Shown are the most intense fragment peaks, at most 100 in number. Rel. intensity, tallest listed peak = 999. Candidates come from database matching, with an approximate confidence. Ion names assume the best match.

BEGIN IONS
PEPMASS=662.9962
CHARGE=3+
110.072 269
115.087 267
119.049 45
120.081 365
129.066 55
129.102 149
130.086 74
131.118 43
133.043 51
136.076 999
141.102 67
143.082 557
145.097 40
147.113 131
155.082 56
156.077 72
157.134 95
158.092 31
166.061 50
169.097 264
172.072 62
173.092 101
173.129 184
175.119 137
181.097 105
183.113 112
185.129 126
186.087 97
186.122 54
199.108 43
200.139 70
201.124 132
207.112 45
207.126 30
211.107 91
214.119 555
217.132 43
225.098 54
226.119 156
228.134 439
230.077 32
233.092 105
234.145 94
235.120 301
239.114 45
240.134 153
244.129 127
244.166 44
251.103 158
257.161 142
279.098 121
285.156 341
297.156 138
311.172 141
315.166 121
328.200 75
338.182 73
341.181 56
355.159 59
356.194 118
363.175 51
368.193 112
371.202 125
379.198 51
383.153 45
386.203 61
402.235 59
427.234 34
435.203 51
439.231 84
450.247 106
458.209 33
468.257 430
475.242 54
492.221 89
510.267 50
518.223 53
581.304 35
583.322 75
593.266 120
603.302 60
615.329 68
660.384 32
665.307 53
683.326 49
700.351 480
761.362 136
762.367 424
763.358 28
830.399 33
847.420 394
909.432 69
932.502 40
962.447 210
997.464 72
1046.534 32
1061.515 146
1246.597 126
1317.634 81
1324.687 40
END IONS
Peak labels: 136.076 imm(Y), 143.082 b2+, 214.119 b3+, 700.351 y6+, 228.134 int(QV), 847.420 y7+, 120.081 imm(F), 285.156 b4+, 110.072 imm(H), 115.087 a2+, 962.447 y8+, 226.119 int(PGA), 1061.515 y9+, 257.161 a4+, 175.119 y1+, 244.129 int(AAT), 1246.597 y11+, 315.166 int(AAAT), 356.194 b5+, 173.092 int(AT), 186.087 int(GQ), 1317.634 y12+, 328.200 a5+, 338.182 y2+, 200.139 int(QV-CO), 603.302 y5+, 155.082 int(PG), 129.066 int(AG), 186.122 a3+, 475.242 y3+, 363.175 int(PGAH), 510.267 b7-H2O+, 683.326 y6-NH3+, 145.097 int(AT-CO), 581.304 b8-H2O+, 427.234 b6+, 830.399 y7-NH3+, 158.092 y1-NH3+
Top candidate: AAAAAATAAAGQVDFPGAHYR (firm)
Modifications: none | Chemical formula: C87H131N27O27 | Calculated mass: 1985.9708 Da | Precursor error: -2.0 ppm | Share of listed intensity explained: 54% | Neutral mass: 1985.967 Da

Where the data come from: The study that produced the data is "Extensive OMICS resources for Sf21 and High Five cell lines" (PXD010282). Species in the dataset: Spodoptera frugiperda and Trichoplusia ni. Sample details: strain: Sf21; material: cells; extract: tryptic peptides, high pH reversed-phase prefractionated; method: MaxQuant Andromeda peak list, HCD FTMS. The protease used was trypsin. Fragments with a clear isotope pattern were recalculated as singly charged ions.